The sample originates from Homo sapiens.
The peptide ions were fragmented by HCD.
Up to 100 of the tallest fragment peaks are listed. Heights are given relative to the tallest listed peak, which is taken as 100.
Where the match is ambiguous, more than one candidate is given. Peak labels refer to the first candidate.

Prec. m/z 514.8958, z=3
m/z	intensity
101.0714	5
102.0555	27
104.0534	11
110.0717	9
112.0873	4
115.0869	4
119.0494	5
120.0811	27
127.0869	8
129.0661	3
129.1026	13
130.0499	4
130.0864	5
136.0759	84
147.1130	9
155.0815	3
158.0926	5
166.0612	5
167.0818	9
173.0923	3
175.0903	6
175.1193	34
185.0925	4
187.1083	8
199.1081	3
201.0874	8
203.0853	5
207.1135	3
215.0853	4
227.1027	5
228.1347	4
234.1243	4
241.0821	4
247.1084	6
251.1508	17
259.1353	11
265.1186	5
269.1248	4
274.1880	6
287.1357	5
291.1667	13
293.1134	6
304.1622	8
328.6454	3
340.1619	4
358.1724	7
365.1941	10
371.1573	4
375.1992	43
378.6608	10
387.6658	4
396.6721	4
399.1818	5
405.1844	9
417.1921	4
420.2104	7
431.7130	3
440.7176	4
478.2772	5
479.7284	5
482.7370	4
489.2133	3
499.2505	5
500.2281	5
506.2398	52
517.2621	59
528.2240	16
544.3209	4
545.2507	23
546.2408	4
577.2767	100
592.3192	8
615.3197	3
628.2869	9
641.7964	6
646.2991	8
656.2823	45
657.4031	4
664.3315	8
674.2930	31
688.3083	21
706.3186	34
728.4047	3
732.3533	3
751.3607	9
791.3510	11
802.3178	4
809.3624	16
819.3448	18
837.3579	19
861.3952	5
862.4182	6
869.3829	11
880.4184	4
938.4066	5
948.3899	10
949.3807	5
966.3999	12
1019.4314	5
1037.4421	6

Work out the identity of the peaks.
y1 175.1193; y2 304.1622; y3 375.1992; y4 506.2398; y5 577.2767; y6 706.3186; y7 869.3829; y10^2 641.7964; b3 417.1921; b5 674.2930; b6 837.3579; b7 966.3999; b8 1037.4421; y1-NH3 158.0926; y2-NH3 287.1357; y3-NH3 358.1724; y4-NH3 489.2133; y6-H2O 688.3083; b3-H2O 399.1818; b4-H2O 528.2240; b5-H2O 656.2823; b5-H2O^2 328.6454; b6-H2O 819.3448; b7-H2O 948.3899; b7-NH3 949.3807; b8-H2O 1019.4314; a1 102.0555; a5 646.2991; a6 809.3624; a7 938.4066; EA-CO internal 173.0923; AM-CO internal 175.0903; EA internal 201.0874; AM internal 203.0853; YE-CO internal 265.1186; YE internal 293.1134; MREQ internal 545.2507; immonium Q 101.0714; immonium M 104.0534; immonium R-NH3 112.0873; immonium Y 136.0759

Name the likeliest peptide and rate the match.
EMREQYEAMAER (confident, 99%)

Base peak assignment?
Peak at m/z 577.2767, assigned y5: the last 5 residues (AMAER), charge 1+.

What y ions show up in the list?
y1, y2, y3, y4, y5, y6, y7 and y10.

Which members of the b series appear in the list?
b3, b5, b6, b7 and b8.